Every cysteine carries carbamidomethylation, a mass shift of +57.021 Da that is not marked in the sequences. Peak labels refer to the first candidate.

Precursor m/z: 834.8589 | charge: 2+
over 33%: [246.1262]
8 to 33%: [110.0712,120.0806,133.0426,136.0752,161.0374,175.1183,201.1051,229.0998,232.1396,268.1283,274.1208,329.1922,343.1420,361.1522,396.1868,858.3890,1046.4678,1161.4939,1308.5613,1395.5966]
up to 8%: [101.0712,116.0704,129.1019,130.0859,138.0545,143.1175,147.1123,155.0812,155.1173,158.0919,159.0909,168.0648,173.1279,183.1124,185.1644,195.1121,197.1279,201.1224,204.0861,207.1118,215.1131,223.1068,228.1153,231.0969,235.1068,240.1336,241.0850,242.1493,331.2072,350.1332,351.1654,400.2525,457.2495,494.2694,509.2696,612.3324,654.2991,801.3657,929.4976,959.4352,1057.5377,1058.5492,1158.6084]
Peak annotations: 175.12 y1 +R | 232.14 y2 +G | 331.21 y3 +V | 494.27 y4 +Y | 654.30 y5 +C | 801.37 y6 +F | 858.39 y7 +G | 959.44 y8 +T | 1046.47 y9 +S | 1161.49 y10 +D | 1308.56 y11 +F | 1395.60 y12 +S | 274.12 b2 +CI | 361.15 b3 +S | 158.09 y1-NH3 | 215.11 y2-NH3 | 343.14 b3-H2O | 133.04 a1 | 246.13 a2 | 173.13 int IS-CO | 183.11 int IS-H2O | 201.12 int IS | 207.11 int SF-CO | 235.11 int SF | 350.13 int SFD | 120.08 Imm-F | 136.08 Imm-Y
Call: CISFDSTGFCYVGR
Reliability: confident
Calculated monoisotopic mass: 1667.7072 Da | Mass error: -2.4 ppm | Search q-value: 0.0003 | Protein match: Urinary protein 3 (P83121) | Protein positions: 27-40 | Organism: Rattus norvegicus

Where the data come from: Source organism: Rattus norvegicus. The sample: method: nanoLC-MS/MS, data-dependent acquisition, label-free. Proteins were proteolysed with trypsin.